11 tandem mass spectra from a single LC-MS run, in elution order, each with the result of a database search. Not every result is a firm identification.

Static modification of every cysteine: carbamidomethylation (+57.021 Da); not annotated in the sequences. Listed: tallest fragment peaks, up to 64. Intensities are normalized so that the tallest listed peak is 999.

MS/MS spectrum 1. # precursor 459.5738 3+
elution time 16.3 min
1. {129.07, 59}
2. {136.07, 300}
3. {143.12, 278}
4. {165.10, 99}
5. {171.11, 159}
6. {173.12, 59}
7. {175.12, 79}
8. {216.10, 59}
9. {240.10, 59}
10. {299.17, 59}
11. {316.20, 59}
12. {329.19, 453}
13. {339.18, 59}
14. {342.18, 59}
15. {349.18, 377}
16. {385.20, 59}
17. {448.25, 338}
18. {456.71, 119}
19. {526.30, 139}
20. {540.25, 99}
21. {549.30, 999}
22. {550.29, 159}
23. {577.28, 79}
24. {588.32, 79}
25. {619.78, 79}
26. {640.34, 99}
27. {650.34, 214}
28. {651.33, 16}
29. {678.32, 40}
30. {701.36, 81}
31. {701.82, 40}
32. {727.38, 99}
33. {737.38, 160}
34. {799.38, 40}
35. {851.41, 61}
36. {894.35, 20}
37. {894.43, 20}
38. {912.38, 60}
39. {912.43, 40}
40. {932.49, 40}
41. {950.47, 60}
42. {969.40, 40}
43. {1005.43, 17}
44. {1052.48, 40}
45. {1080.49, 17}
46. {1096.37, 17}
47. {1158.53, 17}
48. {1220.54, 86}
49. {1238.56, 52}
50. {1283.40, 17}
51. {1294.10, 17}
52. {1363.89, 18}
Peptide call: AVQQVNSTTVSSR (confidence 0.99)
Molecular formula: C55H97N19O22
Calculated monoisotopic mass: 1375.7056 Da
What each peak is: 143.12 a2, 171.11 b2, 175.12 y1, 299.17 b3, 349.18 y3, 448.25 y4, 526.30 b5, 549.30 y5, 640.34 b6, 650.34 y6, 727.38 b7, 737.38 y7, 851.41 y8, 912.43 b9-NH3, 932.49 y9-H2O, 950.47 y9

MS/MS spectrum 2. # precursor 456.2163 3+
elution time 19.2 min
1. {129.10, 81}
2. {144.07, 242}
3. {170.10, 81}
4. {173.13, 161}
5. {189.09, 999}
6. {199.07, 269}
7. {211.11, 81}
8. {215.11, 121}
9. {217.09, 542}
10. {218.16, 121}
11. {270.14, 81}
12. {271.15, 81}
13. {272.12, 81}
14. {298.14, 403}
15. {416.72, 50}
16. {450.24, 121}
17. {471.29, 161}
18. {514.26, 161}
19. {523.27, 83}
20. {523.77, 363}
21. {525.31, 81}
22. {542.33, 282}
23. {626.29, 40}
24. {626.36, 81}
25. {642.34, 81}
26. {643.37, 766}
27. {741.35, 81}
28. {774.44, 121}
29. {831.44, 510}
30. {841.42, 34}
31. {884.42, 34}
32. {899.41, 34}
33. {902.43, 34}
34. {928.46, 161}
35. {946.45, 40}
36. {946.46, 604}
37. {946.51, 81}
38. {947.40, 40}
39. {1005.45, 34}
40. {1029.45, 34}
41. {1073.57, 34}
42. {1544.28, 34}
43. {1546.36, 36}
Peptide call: unassigned

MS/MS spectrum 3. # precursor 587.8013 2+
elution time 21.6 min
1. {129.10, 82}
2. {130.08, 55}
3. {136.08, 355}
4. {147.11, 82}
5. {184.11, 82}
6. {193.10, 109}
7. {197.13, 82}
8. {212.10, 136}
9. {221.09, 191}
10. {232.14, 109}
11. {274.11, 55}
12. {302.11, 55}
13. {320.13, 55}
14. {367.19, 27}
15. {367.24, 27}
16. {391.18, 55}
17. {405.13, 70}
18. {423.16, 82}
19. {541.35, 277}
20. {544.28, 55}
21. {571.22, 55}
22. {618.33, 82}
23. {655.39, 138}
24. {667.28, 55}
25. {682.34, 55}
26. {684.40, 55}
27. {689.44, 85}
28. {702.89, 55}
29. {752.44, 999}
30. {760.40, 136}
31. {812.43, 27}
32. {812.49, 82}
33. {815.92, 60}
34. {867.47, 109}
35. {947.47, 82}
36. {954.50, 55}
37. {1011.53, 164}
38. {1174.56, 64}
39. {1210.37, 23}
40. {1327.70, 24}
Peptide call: YGSDPNPVLGR (confidence 0.90)
Molecular formula: C51H79N15O17
Calculated monoisotopic mass: 1173.5778 Da
What each peak is: 136.08 Y immonium, 193.10 a2, 197.13 internal PV, 212.10 internal PN, 221.09 b2, 232.14 y2, 541.35 y5, 655.39 y6, 752.44 y7, 867.47 y8, 954.50 y9, 1011.53 y10

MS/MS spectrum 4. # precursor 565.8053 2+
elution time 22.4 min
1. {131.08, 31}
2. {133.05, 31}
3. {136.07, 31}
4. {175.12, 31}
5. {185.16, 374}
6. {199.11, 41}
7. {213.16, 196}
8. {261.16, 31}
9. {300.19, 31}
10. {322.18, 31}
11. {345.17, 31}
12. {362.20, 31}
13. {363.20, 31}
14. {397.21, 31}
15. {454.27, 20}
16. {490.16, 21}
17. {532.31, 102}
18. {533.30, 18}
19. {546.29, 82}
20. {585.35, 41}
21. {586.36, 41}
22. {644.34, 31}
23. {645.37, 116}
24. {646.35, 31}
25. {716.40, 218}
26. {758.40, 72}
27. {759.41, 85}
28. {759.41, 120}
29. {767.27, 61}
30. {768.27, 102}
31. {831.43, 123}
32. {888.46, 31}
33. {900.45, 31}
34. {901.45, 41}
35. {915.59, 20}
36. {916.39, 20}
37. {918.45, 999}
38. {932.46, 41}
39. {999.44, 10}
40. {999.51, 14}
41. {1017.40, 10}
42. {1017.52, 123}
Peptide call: IVSDAVEIER (confidence 0.99)
Molecular formula: C48H83N13O18
Calculated monoisotopic mass: 1129.5979 Da
What each peak is: 175.12 y1, 185.16 a2, 213.16 b2, 300.19 b3, 397.21 b4-H2O, 546.29 y4, 716.40 y6, 831.43 y7, 900.45 y8-H2O, 918.45 y8, 999.51 y9-H2O, 1017.52 y9

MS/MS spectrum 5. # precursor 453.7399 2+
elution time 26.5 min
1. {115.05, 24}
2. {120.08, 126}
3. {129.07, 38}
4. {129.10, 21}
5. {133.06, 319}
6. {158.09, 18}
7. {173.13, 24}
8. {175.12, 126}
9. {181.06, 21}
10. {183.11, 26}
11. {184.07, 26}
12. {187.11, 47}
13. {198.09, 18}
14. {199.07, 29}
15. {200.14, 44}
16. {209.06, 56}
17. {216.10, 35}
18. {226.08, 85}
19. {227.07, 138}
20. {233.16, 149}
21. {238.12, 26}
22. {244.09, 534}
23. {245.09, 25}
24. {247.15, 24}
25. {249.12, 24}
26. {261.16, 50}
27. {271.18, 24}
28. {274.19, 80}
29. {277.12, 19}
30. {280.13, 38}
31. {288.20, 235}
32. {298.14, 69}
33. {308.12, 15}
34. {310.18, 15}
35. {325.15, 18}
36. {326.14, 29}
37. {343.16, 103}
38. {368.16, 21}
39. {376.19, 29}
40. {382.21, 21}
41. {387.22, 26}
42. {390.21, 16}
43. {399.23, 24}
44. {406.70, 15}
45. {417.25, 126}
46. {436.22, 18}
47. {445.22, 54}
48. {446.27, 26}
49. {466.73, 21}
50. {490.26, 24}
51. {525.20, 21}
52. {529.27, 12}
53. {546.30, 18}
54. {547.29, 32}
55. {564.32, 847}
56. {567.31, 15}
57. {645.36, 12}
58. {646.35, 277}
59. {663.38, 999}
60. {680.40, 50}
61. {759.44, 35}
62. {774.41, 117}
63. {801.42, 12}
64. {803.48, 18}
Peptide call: DQVFELR (confidence 0.90)
Molecular formula: C40H63N11O13
Calculated monoisotopic mass: 905.4607 Da
What each peak is: 120.08 F immonium, 158.09 y1-NH3, 175.12 y1, 216.10 a2, 226.08 b2-H2O, 227.07 b2-NH3, 244.09 b2, 247.15 internal VF, 249.12 internal FE-CO, 271.18 y2-NH3, 277.12 internal FE, 288.20 y2, 326.14 b3-NH3, 343.16 b3, 376.19 internal VFE, 387.22 y6-H2O 2+, 399.23 y3-H2O, 417.25 y3, 445.22 precursor-NH3 2+, 546.30 y4-H2O, 547.29 y4-NH3, 564.32 y4, 646.35 y5-NH3, 663.38 y5, 774.41 y6-NH3

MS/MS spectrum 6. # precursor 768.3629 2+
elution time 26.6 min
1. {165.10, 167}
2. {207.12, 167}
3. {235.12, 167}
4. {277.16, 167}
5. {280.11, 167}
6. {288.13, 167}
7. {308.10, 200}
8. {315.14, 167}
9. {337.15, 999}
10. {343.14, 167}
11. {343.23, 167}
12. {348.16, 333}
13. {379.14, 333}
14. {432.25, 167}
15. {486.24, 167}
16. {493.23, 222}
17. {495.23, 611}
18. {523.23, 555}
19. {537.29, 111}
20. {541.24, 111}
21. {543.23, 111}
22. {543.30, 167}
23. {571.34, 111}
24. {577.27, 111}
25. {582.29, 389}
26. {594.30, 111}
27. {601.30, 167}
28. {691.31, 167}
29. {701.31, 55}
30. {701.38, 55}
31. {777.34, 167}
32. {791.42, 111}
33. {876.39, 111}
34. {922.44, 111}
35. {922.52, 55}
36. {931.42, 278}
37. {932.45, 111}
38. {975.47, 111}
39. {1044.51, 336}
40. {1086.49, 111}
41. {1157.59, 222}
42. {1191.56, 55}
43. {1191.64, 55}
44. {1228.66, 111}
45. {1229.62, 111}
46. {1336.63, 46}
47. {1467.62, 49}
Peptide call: FCALIDYAPHSNK (confidence 0.90)
Molecular formula: C69H102N18O20S
Calculated monoisotopic mass: 1534.7238 Da
What each peak is: 280.11 a2, 308.10 b2, 379.14 b3, 582.29 y5, 931.42 y8, 1044.51 y9, 1157.59 y10, 1228.66 y11

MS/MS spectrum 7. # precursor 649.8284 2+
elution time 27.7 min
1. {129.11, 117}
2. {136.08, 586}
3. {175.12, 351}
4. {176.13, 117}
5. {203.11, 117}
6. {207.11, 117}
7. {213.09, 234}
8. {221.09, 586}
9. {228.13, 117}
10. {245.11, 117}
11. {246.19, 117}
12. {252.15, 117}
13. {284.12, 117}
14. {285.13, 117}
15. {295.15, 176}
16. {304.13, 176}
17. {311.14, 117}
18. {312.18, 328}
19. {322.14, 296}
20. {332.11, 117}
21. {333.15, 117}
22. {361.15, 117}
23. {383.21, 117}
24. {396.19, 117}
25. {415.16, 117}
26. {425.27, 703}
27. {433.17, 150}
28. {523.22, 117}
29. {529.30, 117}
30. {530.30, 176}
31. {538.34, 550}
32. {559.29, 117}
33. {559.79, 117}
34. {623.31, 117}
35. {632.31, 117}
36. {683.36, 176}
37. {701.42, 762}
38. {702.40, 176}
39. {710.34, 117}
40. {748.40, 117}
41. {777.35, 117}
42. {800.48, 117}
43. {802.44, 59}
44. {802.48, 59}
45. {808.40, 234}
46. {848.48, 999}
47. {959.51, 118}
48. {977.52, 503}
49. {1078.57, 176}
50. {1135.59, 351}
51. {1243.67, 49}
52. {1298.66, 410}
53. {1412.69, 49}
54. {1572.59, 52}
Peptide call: YGTEFYILHR (confidence 0.99)
Molecular formula: C62H87N15O16
Calculated monoisotopic mass: 1297.6455 Da
What each peak is: 136.08 Y immonium, 175.12 y1, 221.09 b2, 295.15 y2-NH3, 304.13 b3-H2O, 312.18 y2, 322.14 b3, 425.27 y3, 433.17 b4-H2O, 538.34 y4, 559.29 y9-H2O 2+, 559.79 y9-NH3 2+, 701.42 y5, 848.48 y6, 959.51 y7-H2O, 977.52 y7, 1078.57 y8, 1135.59 y9, 1298.66 precursor

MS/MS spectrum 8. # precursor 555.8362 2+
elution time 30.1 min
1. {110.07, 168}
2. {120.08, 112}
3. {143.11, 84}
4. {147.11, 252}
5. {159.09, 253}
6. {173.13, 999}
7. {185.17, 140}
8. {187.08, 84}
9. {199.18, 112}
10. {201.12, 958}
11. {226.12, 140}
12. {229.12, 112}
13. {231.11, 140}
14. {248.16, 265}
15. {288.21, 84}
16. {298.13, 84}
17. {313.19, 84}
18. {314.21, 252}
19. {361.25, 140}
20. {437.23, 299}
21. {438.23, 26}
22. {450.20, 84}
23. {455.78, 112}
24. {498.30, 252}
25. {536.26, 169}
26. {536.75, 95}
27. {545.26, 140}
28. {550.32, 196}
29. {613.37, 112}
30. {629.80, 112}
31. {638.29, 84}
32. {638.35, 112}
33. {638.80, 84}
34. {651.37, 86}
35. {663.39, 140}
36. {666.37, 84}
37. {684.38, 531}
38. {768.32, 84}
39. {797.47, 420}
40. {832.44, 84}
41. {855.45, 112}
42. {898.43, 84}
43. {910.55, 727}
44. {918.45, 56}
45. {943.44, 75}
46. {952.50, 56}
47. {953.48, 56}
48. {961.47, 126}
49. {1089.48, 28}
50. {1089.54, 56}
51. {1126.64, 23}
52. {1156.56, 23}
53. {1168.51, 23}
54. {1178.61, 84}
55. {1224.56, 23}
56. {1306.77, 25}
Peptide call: SIILWHLTK (confidence 0.99)
Molecular formula: C54H87N13O12
Calculated monoisotopic mass: 1109.6597 Da
What each peak is: 110.07 H immonium, 147.11 y1, 159.09 W immonium, 173.13 a2, 201.12 b2, 248.16 y2, 314.21 b3, 361.25 y3, 437.23 internal LWH, 455.78 y7 2+, 498.30 y4, 613.37 b5, 666.37 y5-H2O, 684.38 y5, 797.47 y6, 910.55 y7

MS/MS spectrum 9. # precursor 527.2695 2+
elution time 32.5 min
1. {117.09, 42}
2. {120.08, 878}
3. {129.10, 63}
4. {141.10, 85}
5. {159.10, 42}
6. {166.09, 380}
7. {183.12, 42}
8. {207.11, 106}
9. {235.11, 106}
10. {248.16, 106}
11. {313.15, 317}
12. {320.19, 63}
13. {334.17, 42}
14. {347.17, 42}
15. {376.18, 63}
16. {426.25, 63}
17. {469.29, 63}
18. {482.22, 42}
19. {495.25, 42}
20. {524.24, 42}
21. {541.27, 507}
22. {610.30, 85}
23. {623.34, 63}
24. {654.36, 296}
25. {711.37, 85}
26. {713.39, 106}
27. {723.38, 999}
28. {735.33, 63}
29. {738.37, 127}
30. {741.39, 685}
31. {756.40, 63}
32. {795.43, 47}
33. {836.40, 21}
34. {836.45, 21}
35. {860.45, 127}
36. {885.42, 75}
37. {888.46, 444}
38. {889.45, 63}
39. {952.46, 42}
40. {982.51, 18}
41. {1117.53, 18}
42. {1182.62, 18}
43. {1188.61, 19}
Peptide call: not identified

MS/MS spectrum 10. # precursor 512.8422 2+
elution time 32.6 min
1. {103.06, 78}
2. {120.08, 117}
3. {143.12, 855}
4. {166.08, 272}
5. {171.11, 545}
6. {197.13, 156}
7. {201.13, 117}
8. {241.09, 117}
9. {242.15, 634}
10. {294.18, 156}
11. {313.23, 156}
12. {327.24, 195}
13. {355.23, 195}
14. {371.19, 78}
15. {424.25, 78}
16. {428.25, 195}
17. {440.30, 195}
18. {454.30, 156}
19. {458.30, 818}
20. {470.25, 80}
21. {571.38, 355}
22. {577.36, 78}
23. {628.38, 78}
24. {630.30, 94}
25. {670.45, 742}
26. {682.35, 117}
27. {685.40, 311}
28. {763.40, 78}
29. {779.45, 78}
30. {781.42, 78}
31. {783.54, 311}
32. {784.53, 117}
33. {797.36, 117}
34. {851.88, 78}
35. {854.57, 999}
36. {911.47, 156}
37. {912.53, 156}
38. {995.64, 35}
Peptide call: AVALVLPTLK (confidence 0.99)
Molecular formula: C49H89N11O12
Calculated monoisotopic mass: 1023.6692 Da
What each peak is: 143.12 a2, 171.11 b2, 242.15 b3, 327.24 a4, 355.23 b4, 454.30 b5, 458.30 y4, 571.38 y5, 670.45 y6, 783.54 y7, 854.57 y8

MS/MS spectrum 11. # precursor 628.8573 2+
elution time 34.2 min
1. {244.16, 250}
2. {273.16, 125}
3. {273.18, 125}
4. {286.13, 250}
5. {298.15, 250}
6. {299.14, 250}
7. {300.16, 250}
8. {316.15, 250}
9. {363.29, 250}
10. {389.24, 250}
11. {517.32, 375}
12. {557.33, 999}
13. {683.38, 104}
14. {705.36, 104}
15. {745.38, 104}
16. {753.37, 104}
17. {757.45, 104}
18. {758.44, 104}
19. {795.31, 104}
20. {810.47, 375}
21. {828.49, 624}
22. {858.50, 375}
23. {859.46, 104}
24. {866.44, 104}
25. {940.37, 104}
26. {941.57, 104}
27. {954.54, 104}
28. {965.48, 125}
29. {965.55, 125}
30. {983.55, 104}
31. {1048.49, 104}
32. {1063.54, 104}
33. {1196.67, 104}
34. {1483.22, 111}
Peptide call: DSILASIPAELK (confidence 0.90)
Molecular formula: C56H97N13O19
Calculated monoisotopic mass: 1255.7024 Da
What each peak is: 316.15 b3, 389.24 y3, 557.33 y5, 757.45 y7, 810.47 y8-H2O, 828.49 y8, 941.57 y9

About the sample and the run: Derived from Cicer arietinum. Digestion enzyme: trypsin. MS instrument: TripleTOF 6600.